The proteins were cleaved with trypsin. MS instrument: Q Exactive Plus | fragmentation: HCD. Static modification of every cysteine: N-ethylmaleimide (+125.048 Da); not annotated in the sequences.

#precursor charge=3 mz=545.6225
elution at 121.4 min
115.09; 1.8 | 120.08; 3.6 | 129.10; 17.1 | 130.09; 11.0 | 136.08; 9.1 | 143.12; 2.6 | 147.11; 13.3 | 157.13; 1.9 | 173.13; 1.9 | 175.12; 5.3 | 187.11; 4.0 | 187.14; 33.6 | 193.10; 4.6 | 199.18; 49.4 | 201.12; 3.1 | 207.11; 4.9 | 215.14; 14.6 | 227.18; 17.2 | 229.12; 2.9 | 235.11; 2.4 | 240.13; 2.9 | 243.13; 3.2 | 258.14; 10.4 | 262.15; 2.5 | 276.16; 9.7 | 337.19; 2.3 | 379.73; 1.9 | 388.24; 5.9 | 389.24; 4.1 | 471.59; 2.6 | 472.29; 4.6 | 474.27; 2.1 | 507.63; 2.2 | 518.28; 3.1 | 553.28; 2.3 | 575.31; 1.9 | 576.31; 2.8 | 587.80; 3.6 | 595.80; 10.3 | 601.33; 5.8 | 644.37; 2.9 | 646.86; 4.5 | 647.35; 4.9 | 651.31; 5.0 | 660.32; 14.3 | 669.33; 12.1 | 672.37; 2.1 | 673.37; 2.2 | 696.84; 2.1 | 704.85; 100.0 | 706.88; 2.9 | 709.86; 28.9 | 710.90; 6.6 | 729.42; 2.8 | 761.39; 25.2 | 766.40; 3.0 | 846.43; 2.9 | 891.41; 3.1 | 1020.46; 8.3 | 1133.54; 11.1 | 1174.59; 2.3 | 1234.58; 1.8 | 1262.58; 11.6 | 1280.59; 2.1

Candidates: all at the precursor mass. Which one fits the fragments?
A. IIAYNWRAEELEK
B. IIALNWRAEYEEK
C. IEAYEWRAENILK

Answer: A
b and y ions that find a matching peak: 10 for A, 6 for B and 5 for C.

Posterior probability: 99%
Interpreted peaks:
129.10: y1-H2O
130.09: y1-NH3
136.08: imm Y
147.11: y1
199.18: a2
207.11: int(AY-CO)
215.14: int(EL-CO)
227.18: b2
235.11: int(AY)
243.13: int(EL)
258.14: y2-H2O
276.16: y2
389.24: y3
518.28: y4
575.31: b5
587.80: y9^2
660.32: y10-H2O^2
669.33: y10^2
704.85: y11^2
1174.59: y9